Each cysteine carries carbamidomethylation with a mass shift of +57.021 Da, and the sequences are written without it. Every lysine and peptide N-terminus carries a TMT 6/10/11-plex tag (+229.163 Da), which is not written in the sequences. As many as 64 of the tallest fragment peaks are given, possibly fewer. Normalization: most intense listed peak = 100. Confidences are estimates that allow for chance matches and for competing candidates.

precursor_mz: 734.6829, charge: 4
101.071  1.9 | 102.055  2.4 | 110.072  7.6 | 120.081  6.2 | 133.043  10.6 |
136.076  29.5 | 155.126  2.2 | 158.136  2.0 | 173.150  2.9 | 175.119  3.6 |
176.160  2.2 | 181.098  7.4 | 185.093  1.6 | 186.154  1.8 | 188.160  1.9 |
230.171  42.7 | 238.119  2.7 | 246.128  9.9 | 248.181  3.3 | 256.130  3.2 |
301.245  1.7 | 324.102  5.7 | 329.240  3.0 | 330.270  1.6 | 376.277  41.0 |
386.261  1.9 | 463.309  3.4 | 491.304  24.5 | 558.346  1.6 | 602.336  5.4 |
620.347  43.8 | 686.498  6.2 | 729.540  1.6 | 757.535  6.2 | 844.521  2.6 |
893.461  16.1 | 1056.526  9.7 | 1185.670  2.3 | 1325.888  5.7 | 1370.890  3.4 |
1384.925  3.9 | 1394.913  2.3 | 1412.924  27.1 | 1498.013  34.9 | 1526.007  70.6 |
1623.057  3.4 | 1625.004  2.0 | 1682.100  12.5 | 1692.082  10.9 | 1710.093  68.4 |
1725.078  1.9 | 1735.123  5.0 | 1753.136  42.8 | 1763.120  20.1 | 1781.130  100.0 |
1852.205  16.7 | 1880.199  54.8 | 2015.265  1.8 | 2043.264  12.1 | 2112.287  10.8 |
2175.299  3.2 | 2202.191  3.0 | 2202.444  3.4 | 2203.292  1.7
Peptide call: VKAPNKSLPSAVYCIEDK - confident
Chemical formula: C121[13C]16H227N27[15N]4O36S
Precursor mass error: +0.0 ppm
Bonds covered: 15 of 17
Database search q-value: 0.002
From protein: U4/U6.U5 tri-snRNP-associated protein 1 (SART1, O43290)
Measured neutral mass: 2934.702 Da
Ions assigned: {"y1": 376.277, "y2": 491.304, "y3": 620.347, "y5": 893.461, "y6": 1056.526, "b1": 329.240, "b2": 686.498, "b3": 757.535, "b6": 1325.888, "b7": 1412.924, "b8": 1526.007, "b9": 1623.057, "b10": 1710.093, "b11": 1781.130, "b12": 1880.199, "b13": 2043.264, "b14": 2203.292, "y3-18": 602.336, "b7-18": 1394.913, "b10-18": 1692.082, "b11-18": 1763.120, "a1": 301.245, "a3": 729.540, "a7": 1384.925, "a8": 1498.013, "a10": 1682.100, "a11": 1753.136, "a12": 1852.205, "a13": 2015.265, "a14": 2175.299, "internal PS": 185.093, "internal PSA-18": 238.119, "internal PSA": 256.130, "internal YC": 324.102, "Imm-E": 102.055, "Imm-C(cam)": 133.043, "Imm-Y": 136.076, "whole tag": 230.171}

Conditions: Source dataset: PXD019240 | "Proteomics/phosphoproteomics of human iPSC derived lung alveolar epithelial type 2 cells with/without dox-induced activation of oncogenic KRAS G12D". Sample organism: Homo sapiens. Protein digestion was performed with trypsin. Recorded on Q Exactive HF-X. Peaks come from MaxQuant's processed lists, in which most multiply charged fragments are given as 1+.